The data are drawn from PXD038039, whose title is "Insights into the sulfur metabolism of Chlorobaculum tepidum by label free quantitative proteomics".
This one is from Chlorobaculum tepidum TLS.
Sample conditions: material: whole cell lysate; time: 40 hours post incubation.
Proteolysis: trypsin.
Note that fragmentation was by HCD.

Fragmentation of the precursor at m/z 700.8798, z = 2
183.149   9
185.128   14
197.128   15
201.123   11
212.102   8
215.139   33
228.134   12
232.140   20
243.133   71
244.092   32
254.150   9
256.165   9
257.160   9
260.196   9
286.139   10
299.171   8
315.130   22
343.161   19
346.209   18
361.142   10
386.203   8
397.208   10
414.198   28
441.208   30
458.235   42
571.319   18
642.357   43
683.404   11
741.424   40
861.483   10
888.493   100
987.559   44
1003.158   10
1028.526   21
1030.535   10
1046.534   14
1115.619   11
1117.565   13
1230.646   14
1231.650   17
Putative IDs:
* AVDGAVFVALPGER [99%]
Modified residues: none
Elemental formula: C63H101N17O19
Calculated monoisotopic mass: 1399.7460 Da
Precursor error: -0.7 ppm
Matched intensity: 59%
Cleavages seen: 9 of 13
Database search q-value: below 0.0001
Protein match: UDP-N-acetylmuramoyl-tripeptide--D-alanyl-D-alanine ligase (murF, Q8KGD0)
Location: 41-54
Identified fragments:
185.13 int. AL
228.13 int. GAV
244.09 int. DGA
286.14 b3
343.16 b4
386.20 a5
397.21 int. LPGE
414.20 b5
441.21 y4-NH3
458.24 y4
571.32 y5
642.36 y6
741.42 y7
888.49 y8
987.56 y9
1115.62 y11
1230.65 y12
1231.65 y12 isotope